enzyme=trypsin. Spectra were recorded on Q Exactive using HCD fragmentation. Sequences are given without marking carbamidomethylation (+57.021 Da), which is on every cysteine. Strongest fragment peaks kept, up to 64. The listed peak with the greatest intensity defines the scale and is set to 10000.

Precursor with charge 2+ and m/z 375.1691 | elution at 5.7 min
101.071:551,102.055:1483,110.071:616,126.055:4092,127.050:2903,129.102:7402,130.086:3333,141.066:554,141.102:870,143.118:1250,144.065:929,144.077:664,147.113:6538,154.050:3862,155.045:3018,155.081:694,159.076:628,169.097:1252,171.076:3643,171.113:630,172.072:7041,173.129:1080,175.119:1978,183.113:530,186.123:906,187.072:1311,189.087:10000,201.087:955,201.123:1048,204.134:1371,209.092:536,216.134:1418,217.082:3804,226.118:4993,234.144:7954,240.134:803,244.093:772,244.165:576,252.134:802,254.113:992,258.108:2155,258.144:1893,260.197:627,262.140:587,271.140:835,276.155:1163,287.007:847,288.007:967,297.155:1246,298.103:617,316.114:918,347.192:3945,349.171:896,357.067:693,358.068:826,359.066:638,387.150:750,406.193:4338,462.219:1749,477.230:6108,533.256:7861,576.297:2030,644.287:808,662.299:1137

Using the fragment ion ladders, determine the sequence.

A precursor at m/z 375.1691 with charge 2+ means a neutral mass of 748.324 Da.

y ladder, starting at 19.018 for water plus a proton, read from the C-terminus:
y1 147.113: +128.095 = K
y2 276.155: +129.042 = E
y3 347.192: +71.037 = A
y4 462.219: +115.027 = D
y5 533.256: +71.037 = A
y6 662.299: +129.043 = E
From the last y ion up to MH+: 87.03 = S

Spectrum assigned to SEADAEK (calc. 748.324 Da).

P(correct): 99%
Ion assignments: y1 147.11, y2 276.16, y3 347.19, y4 462.22, y5 533.26, y6 662.30, b2 217.08, y1-H2O 129.10, y1-NH3 130.09, y2-H2O 258.14, y6-H2O 644.29, a2 189.09, ADA internal 258.11, EAD-H2O internal 298.10, EAD internal 316.11, EADA internal 387.15, immonium E 102.06
Probable second peptide in the scan: GNVAGDSK (2+, m/z 374.19): b2 172.07, y2 234.14, b3 271.14, y3 349.17, y4 406.19, y5 477.23, y6 576.30